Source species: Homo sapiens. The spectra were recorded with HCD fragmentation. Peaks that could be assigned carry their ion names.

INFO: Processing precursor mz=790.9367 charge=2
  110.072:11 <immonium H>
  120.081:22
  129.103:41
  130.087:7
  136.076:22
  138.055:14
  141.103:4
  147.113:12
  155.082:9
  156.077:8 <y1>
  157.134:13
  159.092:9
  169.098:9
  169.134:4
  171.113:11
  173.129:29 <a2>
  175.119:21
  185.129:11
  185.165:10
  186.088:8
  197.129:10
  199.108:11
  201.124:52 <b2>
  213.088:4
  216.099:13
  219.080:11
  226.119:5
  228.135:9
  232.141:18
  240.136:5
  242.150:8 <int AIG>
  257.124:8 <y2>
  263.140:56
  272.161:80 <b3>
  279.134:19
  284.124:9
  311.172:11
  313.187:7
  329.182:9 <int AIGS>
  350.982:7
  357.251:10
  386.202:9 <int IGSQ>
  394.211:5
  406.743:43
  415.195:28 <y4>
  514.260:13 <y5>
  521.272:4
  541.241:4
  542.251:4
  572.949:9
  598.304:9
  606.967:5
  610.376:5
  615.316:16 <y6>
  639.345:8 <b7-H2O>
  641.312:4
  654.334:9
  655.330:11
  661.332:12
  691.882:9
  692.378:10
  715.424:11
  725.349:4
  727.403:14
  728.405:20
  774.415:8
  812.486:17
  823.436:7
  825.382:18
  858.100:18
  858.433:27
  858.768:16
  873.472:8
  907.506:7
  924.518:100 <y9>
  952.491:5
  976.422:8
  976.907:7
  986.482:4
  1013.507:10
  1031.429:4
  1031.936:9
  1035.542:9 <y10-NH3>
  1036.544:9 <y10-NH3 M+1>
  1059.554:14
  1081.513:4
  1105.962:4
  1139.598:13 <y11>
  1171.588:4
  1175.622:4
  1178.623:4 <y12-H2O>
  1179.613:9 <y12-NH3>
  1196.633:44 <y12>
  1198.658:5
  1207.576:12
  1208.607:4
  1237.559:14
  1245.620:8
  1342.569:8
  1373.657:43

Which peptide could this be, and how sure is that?
SIAIGSQPVLTVGTTH, 99%

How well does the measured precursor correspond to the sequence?
Expected m/z 790.9358; deviation +1.2 ppm.

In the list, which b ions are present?
b2 and b3.

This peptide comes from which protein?
Endoplasmic reticulum lectin 1 (ERLEC1, Q96DZ1), residues 310 to 325.